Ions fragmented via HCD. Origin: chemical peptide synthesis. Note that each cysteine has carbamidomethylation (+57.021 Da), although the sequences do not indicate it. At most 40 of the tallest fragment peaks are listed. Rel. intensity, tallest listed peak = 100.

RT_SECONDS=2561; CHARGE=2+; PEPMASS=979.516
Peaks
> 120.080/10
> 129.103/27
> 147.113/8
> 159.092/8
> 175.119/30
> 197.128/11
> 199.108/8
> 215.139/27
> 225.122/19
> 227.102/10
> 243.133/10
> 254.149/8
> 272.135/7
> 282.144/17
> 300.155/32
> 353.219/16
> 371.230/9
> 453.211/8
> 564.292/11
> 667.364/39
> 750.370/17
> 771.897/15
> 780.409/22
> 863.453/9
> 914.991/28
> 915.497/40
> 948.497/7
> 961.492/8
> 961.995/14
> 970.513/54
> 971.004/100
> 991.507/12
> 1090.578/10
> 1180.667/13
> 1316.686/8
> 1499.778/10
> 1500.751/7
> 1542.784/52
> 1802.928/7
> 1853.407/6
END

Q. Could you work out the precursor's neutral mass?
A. M = (m/z − 1.00728) × 2 = 1957.017 Da.

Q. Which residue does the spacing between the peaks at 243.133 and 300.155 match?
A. Measured gap 57.022 versus residue mass 57.021: a match to glycine (G).

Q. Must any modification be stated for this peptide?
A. No modifications to list.

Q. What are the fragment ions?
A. {"y1": 175.12, "y4": 564.29, "y5": 750.37, "y6": 863.45, "y7": 991.51, "y8": 1090.58, "y10++": 667.36, "y12++": 780.41, "y15++": 914.99, "b2": 243.13, "b3": 300.16, "y2-NH3": 272.14, "y10-NH3": 1316.69, "y12-NH3": 1542.78, "y12-NH3++": 771.90, "b2-H2O": 225.12, "b3-H2O": 282.14, "a2": 215.14, "precursor-H2O++": 970.51, "precursor-NH3++": 971.00, "int VP": 197.13, "int PE-CO": 199.11, "int PE": 227.10, "int GVP": 254.15, "immonium F": 120.08, "immonium W": 159.09, "y15++ iso1": 915.50}

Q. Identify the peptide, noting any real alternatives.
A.
  EIGVPESRVQIWFQNR	very high

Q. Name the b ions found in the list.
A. b2 and b3.

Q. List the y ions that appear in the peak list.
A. y1, y4, y5, y6, y7, y8, y10, y12 and y15.

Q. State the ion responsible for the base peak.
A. Ion precursor-NH3++ is the peak at m/z 971.004: the whole peptide after loss of ammonia.

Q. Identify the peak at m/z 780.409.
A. m/z 780.409, ion y12++, the last 12 residues (PESRVQIWFQNR), charge 2+.